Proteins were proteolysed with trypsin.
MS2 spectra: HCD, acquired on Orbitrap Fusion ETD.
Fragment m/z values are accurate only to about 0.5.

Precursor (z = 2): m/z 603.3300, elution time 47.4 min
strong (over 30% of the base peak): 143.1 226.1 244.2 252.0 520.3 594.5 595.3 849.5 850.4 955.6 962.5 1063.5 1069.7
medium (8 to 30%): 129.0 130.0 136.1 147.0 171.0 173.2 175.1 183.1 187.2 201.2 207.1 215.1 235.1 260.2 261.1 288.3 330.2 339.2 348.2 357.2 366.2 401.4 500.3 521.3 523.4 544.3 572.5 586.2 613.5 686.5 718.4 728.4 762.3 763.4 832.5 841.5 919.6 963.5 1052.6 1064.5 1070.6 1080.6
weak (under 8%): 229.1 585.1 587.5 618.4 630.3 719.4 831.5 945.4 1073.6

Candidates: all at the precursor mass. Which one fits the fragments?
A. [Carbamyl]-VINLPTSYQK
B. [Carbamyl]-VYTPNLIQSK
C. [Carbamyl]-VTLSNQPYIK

C, that is, [Carbamyl]-VTLSNQPYIK.

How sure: 0.85
Peaks accounted for: 129.0 (y1-H2O); 136.1 (imm. Y); 143.1 (b1); 147.0 (y1); 226.1 (b2-H2O); 244.2 (b2); 260.2 (y2); 339.2 (b3-H2O); 357.2 (b3); 520.3 (y4); 521.3 (y4 13C); 594.5 (precursor-H2O(2+)); 595.3 (precursor-NH3(2+)); 630.3 (y5-H2O); 686.5 (b6); 762.3 (y6); 763.4 (y6 13C); 831.5 (y7-H2O); 849.5 (y7); 850.4 (y7 13C); 945.4 (y8-NH3); 962.5 (y8); 963.5 (y8 13C); 1063.5 (y9); 1064.5 (y9 13C)